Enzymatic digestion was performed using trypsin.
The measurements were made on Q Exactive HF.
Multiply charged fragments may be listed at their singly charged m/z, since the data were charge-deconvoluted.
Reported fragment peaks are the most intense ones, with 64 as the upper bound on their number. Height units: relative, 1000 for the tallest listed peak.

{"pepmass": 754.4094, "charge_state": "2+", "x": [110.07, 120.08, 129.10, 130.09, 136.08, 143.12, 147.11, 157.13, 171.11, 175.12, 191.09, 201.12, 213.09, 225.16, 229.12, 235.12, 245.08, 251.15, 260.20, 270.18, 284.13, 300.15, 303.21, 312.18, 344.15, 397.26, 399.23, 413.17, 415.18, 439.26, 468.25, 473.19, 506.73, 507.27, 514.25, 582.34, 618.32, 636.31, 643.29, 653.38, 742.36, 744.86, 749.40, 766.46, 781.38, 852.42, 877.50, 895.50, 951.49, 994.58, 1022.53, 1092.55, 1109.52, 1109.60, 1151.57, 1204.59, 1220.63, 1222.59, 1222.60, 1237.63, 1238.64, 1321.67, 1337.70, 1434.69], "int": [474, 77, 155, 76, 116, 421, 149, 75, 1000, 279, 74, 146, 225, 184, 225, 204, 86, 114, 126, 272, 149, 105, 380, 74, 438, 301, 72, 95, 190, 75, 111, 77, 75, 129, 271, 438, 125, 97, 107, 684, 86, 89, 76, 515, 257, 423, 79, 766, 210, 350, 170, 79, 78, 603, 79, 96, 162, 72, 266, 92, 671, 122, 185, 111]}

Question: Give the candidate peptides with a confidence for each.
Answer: VAVEDVEIAGQHIK, probability 0.99

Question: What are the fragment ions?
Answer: 147.11 [y1], 260.20 [y2], 397.26 [y3], 582.34 [y5], 653.38 [y6], 766.46 [y7], 895.50 [y8], 994.58 [y9], 1109.60 [y10], 1238.64 [y11], 1337.70 [y12], 171.11 [b2], 270.18 [b3], 399.23 [b4], 514.25 [b5], 742.36 [b7], 129.10 [y1-H2O], 130.09 [y1-NH3], 877.50 [y8-H2O], 1220.63 [y11-H2O], 143.12 [a2], 201.12 [int(VE-CO)], 229.12 [int(VE)], 245.08 [int(ED)], 251.15 [int(HI)], 300.15 [int(AVE)], 344.15 [int(VED)], 473.19 [int(EDVE)], 110.07 [immonium H]

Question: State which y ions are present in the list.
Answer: y1, y2, y3, y5, y6, y7, y8, y9, y10, y11 and y12.